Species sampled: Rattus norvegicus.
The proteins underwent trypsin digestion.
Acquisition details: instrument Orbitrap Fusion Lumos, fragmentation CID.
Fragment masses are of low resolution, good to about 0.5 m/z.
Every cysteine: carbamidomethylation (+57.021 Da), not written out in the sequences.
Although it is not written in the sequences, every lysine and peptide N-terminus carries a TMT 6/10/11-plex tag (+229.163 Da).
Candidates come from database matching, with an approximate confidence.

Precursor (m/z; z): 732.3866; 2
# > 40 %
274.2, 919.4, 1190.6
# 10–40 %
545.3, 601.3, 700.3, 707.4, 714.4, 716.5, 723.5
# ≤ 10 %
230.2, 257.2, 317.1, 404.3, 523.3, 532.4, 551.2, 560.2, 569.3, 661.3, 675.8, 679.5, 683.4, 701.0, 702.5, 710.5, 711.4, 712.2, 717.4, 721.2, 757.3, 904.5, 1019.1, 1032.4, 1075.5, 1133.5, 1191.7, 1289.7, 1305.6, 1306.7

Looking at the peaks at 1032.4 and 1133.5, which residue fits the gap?
The difference is 101.1, which corresponds to threonine (T), residue mass 101.0.

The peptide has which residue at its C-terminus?
That is arginine (R).

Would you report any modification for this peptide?
No reportable modification.

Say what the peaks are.
257.2 y2-NH3, 274.2 y2, 404.3 a2, 532.4 a3, 545.3 y5, 560.2 b3, 679.5 a4, 707.4 b4, 723.5 parent-H2O++, 757.3 y7, 904.5 y8, 919.4 b6, 1032.4 y9, 1075.5 b8, 1133.5 y10, 1190.6 b9, 1191.7 b9 isotope, 1289.7 b10

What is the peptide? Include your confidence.
TTQFPDGVDVR (99%)

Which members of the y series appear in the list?
y2, y5, y7, y8, y9 and y10.

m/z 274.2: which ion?
The signal at m/z 274.2 is annotated y2: the last 2 residues (VR), charge 1+.